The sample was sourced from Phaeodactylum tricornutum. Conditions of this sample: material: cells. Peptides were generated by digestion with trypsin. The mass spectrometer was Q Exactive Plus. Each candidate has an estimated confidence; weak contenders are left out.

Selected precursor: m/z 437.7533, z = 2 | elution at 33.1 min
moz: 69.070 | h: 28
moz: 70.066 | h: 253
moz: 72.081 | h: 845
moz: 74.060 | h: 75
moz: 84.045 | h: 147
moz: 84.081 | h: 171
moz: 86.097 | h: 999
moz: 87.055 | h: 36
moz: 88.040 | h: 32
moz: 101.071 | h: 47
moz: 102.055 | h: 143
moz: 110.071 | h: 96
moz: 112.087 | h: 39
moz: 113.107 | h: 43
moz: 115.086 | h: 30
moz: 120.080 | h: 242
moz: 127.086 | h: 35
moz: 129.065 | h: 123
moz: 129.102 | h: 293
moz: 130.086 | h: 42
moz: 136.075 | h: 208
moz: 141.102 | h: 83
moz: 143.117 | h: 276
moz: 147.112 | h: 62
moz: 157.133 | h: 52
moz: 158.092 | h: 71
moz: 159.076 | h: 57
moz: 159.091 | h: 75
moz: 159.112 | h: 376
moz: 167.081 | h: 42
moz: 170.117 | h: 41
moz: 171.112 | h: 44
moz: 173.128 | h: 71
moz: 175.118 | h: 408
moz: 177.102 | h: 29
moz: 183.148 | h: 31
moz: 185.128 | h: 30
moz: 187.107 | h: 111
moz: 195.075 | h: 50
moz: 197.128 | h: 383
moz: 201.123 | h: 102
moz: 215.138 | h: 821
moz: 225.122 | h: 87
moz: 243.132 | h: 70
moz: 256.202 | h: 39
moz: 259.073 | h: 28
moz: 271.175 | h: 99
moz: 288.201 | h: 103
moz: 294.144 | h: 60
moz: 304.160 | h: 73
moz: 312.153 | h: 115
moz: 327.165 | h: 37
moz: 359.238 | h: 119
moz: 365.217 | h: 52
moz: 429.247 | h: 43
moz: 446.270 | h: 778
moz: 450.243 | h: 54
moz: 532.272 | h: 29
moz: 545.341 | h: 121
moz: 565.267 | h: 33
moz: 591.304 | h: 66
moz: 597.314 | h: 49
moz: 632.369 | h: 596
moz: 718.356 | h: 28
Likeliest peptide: EISVSALR
Match confidence: 99%
Modifications: none | Elemental formula: C37H67N11O13 | Calculated mass: 873.4920 Da | Error: +0.1 ppm | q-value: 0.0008 | Measured neutral mass: 873.492 Da
Labelled peaks: immonium V at 72.081 | immonium E-H2O at 84.045 | immonium L/I at 86.097 | a(1) at 102.055 | immonium R-NH3 at 112.087 | internal AL-CO at 157.133 | y(1)-NH3 at 158.092 | internal SA at 159.076 | internal SV-CO at 159.112 | internal IS-CO at 173.128 | y(1) at 175.118 | internal AL at 185.128 | internal SV at 187.107 | internal IS at 201.123 | a(2) at 215.138 | b(2)-H2O at 225.122 | b(2) at 243.132 | y(2)-NH3 at 271.175 | y(2) at 288.201 | b(3)-H2O at 312.153 | y(3) at 359.238 | y(4)-NH3 at 429.247 | y(4) at 446.270 | y(5) at 545.341 | y(6) at 632.369